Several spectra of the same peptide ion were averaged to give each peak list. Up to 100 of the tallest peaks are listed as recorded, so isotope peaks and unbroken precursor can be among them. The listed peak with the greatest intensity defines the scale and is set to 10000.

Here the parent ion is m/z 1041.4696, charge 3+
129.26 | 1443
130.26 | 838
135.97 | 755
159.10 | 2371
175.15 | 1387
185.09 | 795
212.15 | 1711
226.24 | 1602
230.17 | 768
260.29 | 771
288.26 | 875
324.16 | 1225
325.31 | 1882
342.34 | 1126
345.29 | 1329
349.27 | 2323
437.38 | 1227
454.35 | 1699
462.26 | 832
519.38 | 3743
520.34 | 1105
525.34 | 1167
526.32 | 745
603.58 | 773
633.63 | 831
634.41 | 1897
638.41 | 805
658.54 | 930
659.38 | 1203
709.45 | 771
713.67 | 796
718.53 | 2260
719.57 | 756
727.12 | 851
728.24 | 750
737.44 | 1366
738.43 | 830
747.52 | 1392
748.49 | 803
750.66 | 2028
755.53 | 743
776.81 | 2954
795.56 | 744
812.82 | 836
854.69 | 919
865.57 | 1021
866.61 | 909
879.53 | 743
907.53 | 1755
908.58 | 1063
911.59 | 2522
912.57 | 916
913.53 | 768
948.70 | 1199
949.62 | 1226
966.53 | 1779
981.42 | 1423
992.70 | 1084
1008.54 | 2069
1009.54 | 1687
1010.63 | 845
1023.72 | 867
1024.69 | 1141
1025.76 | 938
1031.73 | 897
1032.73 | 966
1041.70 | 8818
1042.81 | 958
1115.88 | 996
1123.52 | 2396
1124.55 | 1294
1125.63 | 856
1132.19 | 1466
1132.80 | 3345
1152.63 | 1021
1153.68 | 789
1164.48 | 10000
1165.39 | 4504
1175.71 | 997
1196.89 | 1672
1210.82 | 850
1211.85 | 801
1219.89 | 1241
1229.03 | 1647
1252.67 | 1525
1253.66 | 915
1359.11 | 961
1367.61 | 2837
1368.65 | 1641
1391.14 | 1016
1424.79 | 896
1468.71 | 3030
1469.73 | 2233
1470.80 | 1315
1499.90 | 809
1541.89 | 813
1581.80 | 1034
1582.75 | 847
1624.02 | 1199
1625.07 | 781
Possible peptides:
  WHLSNVQTWC(cam)SAALTDEDTC(cam)LDGLSSR, 99%
Mods: carbamidomethylation on C10 and carbamidomethylation on C20
Chemical formula: C131H200N38O47S2
Explained intensity: 35%
Bonds covered: 18 of 26
Order not fixed by the main ion series: W1-H2, S4-N5, C10-A13, L14-T15, S25-R27
What each peak is:
y(3) 349.27
y(4) 462.26
y(5) 519.38
y(5)++ 260.29
y(6) 634.41
y(7) 747.52
y(8) 907.53
y(8)++ 454.35
y(9) 1008.54
y(10) 1123.52
y(11) 1252.67
y(12) 1367.61
y(14) 1581.80
b(2) 324.16
b(3) 437.38
b(5) 638.41
b(6) 737.44
b(7) 865.57
b(8) 966.53
b(9) 1152.63
b(13) 1541.89
a(6) 709.45
y(1) or y(3)++ 175.15
y(13) or y(26)++ 1468.71
W immonium 159.10
y(5) isotope 520.34
b(6) isotope 738.43
y(7) isotope 748.49
y(8) isotope 908.58
y(9) isotope 1009.54
y(10) isotope 1124.55
b(9) isotope 1153.68
y(11) isotope 1253.66
y(12) isotope 1368.65
y(14) isotope 1582.75

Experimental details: The sample analysed here came from Zea mays. The fragmentation method was HCD. The fragment scans are low resolution (about ±0.5 m/z).